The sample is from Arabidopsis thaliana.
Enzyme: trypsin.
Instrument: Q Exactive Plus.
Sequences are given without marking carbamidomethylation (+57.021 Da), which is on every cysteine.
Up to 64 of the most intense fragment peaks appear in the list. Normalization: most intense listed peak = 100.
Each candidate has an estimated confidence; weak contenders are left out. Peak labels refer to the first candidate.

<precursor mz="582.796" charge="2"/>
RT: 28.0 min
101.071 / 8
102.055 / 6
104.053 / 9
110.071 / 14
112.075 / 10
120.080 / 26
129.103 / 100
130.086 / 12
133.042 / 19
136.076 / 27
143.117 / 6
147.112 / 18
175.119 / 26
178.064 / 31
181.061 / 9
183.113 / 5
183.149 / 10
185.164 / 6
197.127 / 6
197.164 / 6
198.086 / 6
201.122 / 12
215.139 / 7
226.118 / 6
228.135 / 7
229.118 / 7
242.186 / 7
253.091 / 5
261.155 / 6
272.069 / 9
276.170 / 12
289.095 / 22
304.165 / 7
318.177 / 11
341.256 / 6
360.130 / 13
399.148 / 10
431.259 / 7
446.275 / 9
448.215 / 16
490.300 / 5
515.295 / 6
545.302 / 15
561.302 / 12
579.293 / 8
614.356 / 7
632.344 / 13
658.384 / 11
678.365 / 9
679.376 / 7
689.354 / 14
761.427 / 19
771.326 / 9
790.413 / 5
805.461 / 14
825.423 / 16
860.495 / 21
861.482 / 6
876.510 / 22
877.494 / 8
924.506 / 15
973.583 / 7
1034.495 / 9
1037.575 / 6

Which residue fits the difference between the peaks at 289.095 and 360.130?
Delta = 71.035; match: alanine (A) (residue mass 71.037).

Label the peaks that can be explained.
147.112: y1 +K, 261.155: y2 +N, 318.177: y3 +G, 431.259: y4 +L, 545.302: y5 +N, 658.384: y6 +I, 805.461: y7 +F, 289.095: b2 +CQ, 360.130: b3 +A, 129.103: y1-H2O, 130.086: y1-NH3, 272.069: b2-NH3, 133.042: a1, 101.071: imm Q, 120.080: imm F

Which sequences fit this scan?
CQAFINLGNK
Probability correct: 0.99

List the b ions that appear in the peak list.
b2 and b3.

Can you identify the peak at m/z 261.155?
The ion observed at m/z 261.155 is y2. It represents the last 2 residues (NK), charge 1+.

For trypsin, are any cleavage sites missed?
None present.

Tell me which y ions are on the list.
y1, y2, y3, y4, y5, y6 and y7.